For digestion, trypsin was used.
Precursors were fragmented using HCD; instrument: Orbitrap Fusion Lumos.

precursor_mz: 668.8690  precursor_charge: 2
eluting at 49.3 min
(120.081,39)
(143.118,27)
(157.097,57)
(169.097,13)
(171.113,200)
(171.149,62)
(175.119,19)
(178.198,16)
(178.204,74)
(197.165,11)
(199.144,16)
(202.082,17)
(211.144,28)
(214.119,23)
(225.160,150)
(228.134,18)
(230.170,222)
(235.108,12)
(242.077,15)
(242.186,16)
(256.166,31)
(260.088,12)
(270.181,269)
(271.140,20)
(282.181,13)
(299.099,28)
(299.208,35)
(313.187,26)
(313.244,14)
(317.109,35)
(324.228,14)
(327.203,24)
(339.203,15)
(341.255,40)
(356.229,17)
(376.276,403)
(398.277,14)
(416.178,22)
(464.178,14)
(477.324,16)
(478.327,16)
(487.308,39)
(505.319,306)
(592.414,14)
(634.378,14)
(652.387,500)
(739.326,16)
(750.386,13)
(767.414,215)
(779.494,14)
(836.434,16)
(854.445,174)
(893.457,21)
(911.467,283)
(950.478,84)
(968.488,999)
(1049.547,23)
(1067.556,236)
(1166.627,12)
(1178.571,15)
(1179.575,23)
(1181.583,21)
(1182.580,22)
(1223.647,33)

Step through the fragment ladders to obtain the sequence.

Precursor m/z 668.8690 at 2+ works out to 1335.723 Da neutral mass.

In the y series, reading runs from the C-terminus and begins at water plus a proton (19.018):
y1 376.276: +357.258 = K(+229.16)
y2 505.319: +129.043 = E
y3 652.387: +147.068 = F
y4 767.414: +115.027 = D
y5 854.445: +87.031 = S
y6 911.467: +57.022 = G
y7 968.488: +57.021 = G
y8 1067.556: +99.068 = V
y9 1166.627: +99.071 = V
y10 1223.647: +57.020 = G
Gap from the last y ion to MH+: 113.08 = L/I

For the b series, read from the N-terminus and start from a proton (1.007):
b2 171.113: +170.106 = a gap, perhaps A + V, or G + L/I
b3 270.181: +99.068 = V

matched_peptide = IGVVGGSDFEK(+229.16); calculated_mass = 1335.724 Da. The masses do not tell L from I, so that choice is not read from the ladders.

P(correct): 99%
Annotated peaks:
* 120.081 = immonium F
* 143.118 = a2
* 157.097 = internal-GV
* 171.113 = b2
* 171.149 = internal-VV-28
* 199.144 = internal-VV
* 202.082 = internal-GGS
* 214.119 = internal-VGG
* 230.170 = cleaved tag
* 242.077 = internal-GSD-18
* 242.186 = a3
* 256.166 = internal-GVV
* 260.088 = internal-GSD
* 270.181 = b3
* 313.187 = internal-GVVG
* 317.109 = internal-GGSD
* 376.276 = y1
* 487.308 = y2-18
* 505.319 = y2
* 634.378 = y3-18
* 652.387 = y3
* 750.386 = y4-17
* 767.414 = y4
* 836.434 = y5-18
* 854.445 = y5
* 893.457 = y6-18
* 911.467 = y6
* 950.478 = y7-18
* 968.488 = y7
* 1049.547 = y8-18
* 1067.556 = y8
* 1166.627 = y9
* 1223.647 = y10